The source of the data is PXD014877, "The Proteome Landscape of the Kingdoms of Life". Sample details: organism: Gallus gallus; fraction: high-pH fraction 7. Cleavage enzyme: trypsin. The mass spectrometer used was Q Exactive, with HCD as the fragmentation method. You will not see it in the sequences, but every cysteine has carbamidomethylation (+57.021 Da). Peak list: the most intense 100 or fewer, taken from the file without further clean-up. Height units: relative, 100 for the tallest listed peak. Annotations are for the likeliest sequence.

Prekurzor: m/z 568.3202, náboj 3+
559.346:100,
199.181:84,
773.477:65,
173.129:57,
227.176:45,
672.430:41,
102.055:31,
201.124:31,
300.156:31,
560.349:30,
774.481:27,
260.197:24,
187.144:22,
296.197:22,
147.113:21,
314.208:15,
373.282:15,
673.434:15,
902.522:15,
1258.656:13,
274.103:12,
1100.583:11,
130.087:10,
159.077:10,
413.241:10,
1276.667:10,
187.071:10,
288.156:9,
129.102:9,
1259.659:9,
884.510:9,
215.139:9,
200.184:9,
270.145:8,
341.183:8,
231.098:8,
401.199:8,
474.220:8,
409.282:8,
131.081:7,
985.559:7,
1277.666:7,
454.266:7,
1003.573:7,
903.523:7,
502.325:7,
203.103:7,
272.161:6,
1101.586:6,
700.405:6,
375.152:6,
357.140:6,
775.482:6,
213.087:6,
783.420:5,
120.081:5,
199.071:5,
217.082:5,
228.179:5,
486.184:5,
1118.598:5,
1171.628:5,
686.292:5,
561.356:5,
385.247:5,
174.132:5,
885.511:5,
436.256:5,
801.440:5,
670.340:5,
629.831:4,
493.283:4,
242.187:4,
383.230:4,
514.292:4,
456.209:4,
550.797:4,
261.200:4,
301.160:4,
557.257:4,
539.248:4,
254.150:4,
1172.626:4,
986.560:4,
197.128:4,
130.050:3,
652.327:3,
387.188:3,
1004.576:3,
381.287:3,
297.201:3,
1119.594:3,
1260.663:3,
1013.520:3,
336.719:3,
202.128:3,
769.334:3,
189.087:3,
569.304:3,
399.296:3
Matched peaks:
147.113: y1 +K
260.197: y2 +L
373.282: y3 +I
187.144: y3++
502.325: y4 +E
559.346: y5 +G
672.430: y6 +I
336.719: y6++
773.477: y7 +T
902.522: y8 +E
1003.573: y9 +T
1118.598: y10 +D
1276.667: y12 +SA
227.176: b2 +IL
314.208: b3 +S
801.440: b8
129.102: y1-H2O
130.087: y1-NH3
242.187: y2-H2O
884.510: y8-H2O
985.559: y9-H2O
493.283: y9-H2O++
1100.583: y10-H2O
550.797: y10-H2O++
1171.628: y11-H2O
1258.656: y12-H2O
629.831: y12-H2O++
296.197: b3-H2O
409.282: b4-H2O
783.420: b8-H2O
1013.520: b10-H2O
199.181: a2
131.081: int(SA-CO)
159.077: int(SA)
173.129: int(LS-CO)
187.071: int(AD)
189.087: int(DT-CO)
197.128: int(TI-H2O)
199.071: int(DT-H2O)
201.124: int(LS)
203.103: int(TE-CO)
213.087: int(TE-H2O)
215.139: int(TI)
217.082: int(DT)
231.098: int(TE)
254.150: int(ISA-H2O)
270.145: int(SIS-H2O)
272.161: int(ISA)
274.103: int(SAD)
288.156: int(SIS)
300.156: int(IGE)
375.152: int(SADT)
387.188: int(ISAD)
413.241: int(IGEI)
102.055: imm E
174.132: int(LS-CO) M+1
200.184: a2 M+1
202.128: int(LS) M+1
228.179: b2 M+1
261.200: y2 M+1
297.201: b3-H2O M+1
301.160: int(IGE) M+1
560.349: y5 M+1
561.356: y5 M+2
673.434: y6 M+1
774.481: y7 M+1
775.482: y7 M+2
885.511: y8-H2O M+1
903.523: y8 M+1
986.560: y9-H2O M+1
1004.576: y9 M+1
1101.586: y10-H2O M+1
1119.594: y10 M+1
1172.626: y11-H2O M+1
1259.659: y12-H2O M+1
1260.663: y12-H2O M+2
1277.666: y12 M+1
Putative peptide: ILSISADTETIGEILK [high, 99%]
Modifications: none; Molecular formula: C75H131N17O27; Calculated mass: 1701.9400 Da; Matched intensity: 90%; Cleavages seen: 13 of 15; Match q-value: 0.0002; Neutral mass: 1701.939 Da